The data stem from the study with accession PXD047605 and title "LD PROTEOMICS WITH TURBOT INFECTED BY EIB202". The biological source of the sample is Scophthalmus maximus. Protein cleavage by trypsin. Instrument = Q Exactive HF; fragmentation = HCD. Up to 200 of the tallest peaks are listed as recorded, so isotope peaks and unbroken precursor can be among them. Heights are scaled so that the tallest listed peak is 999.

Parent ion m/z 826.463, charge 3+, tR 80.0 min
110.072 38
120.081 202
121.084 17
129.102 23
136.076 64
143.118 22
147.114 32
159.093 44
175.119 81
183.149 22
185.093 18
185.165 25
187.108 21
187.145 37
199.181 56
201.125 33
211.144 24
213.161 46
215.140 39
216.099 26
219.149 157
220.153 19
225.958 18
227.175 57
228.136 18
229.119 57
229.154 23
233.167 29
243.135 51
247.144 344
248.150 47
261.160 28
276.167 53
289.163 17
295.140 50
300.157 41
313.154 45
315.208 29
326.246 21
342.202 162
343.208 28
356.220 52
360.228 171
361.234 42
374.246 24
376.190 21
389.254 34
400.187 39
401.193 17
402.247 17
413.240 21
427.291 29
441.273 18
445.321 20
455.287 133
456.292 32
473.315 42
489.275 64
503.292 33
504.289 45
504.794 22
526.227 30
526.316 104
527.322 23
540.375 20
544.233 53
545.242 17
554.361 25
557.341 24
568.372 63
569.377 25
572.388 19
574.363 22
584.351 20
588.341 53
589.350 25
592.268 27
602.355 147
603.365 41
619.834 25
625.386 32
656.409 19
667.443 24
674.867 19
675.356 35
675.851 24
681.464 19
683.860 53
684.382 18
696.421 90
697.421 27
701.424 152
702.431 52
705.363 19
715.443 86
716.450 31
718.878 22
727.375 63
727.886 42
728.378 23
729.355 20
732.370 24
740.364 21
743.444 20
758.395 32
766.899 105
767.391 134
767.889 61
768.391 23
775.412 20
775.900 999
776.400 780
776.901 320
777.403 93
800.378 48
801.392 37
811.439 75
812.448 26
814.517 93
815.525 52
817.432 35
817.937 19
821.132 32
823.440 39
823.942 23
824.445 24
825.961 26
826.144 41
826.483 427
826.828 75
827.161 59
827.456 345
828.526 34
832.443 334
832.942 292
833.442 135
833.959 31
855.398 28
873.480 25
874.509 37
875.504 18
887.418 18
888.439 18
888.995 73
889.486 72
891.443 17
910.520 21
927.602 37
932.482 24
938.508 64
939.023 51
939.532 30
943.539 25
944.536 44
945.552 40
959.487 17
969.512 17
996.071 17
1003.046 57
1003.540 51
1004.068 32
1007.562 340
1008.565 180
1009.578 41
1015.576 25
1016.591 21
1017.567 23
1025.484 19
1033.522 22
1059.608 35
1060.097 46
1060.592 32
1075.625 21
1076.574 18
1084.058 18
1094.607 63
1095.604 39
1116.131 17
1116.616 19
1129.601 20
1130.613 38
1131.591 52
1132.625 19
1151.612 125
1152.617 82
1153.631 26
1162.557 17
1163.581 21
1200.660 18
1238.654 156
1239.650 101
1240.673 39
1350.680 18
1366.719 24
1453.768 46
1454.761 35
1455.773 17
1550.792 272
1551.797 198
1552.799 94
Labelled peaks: {"175.12": "y1 +R", "276.17": "y2 +T", "389.25": "y3 +L", "526.32": "y4 +H", "625.39": "y5 +V", "696.42": "y6 +A", "811.44": "y7 +D", "910.52": "y8 +V", "1007.56": "y9 +P", "504.29": "y9^2+", "1094.61": "y10 +S", "1151.61": "y11 +G", "1238.65": "y12 +S", "619.83": "y12^2+", "1366.72": "y13 +Q", "683.86": "y13^2+", "1453.77": "y14 +S", "727.38": "y14^2+", "1550.79": "y15 +P", "775.90": "y15^2+", "832.44": "y16^2+ +L", "889.00": "y17^2+ +L", "938.51": "y18^2+ +V", "1003.05": "y19^2+ +E", "1116.13": "y21^2+ +IL", "247.14": "b2 +VF", "360.23": "b3 +I", "473.32": "b4 +L", "602.36": "b5 +E", "701.42": "b6 +V", "814.52": "b7 +L", "927.60": "b8 +L", "1076.57": "y10-H2O", "674.87": "y13-H2O^2+", "675.36": "y13-NH3^2+", "766.90": "y15-H2O^2+", "767.39": "y15-NH3^2+", "823.44": "y16-H2O^2+", "584.35": "b5-H2O", "219.15": "a2", "445.32": "a4", "574.36": "a5", "183.15": "internal LP-CO", "185.09": "internal PS", "185.17": "internal VL-CO", "187.15": "internal LT-CO", "199.18": "internal IL-CO", "201.13": "internal EV-CO", "211.14": "internal LP", "213.16": "internal VL", "215.14": "internal LT", "216.10": "internal SQ", "227.18": "internal IL", "229.12": "internal EV", "233.17": "internal FI-CO", "243.14": "internal LE", "261.16": "internal FI", "295.14": "internal PSQ-H2O", "313.15": "internal PSQ", "326.25": "internal VLL", "342.20": "internal LEV", "356.22": "internal ILE", "374.25": "internal FIL", "400.19": "internal PSQS", "455.29": "internal ILEV", "503.29": "internal FILE", "110.07": "imm H", "120.08": "imm F", "121.08": "imm F M+1", "220.15": "a2 M+1", "248.15": "b2 M+1", "343.21": "internal LEV M+1", "361.23": "b3 M+1", "401.19": "internal PSQS M+1", "456.29": "internal ILEV M+1", "504.79": "y9^2+ M+1", "527.32": "y4 M+1", "697.42": "y6 M+1", "702.43": "b6 M+1", "767.89": "y15-NH3^2+ M+1", "768.39": "y15-NH3^2+ M+2", "776.40": "y15^2+ M+1", "776.90": "y15^2+ M+2", "777.40": "y15^2+ M+3", "812.45": "y7 M+1", "815.53": "b7 M+1", "823.94": "y16-H2O^2+ M+1", "824.45": "y16-H2O^2+ M+2", "832.94": "y16^2+ M+1", "833.44": "y16^2+ M+2", "1003.54": "y19^2+ M+1", "1008.57": "y9 M+1", "1095.60": "y10 M+1", "1152.62": "y11 M+1", "1239.65": "y12 M+1", "1454.76": "y14 M+1", "1455.77": "y14 M+2", "1551.80": "y15 M+1", "1552.80": "y15 M+2"}
Candidates: {"VFILEVLLPSQSGSPVDAVHLTR": "99%"}
Modified residues: none
Monoisotopic mass: 2476.3690 Da
Explained intensity: 71%
Bond coverage: 21 of 22
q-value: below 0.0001
Order not shown by the fragments: V1-F2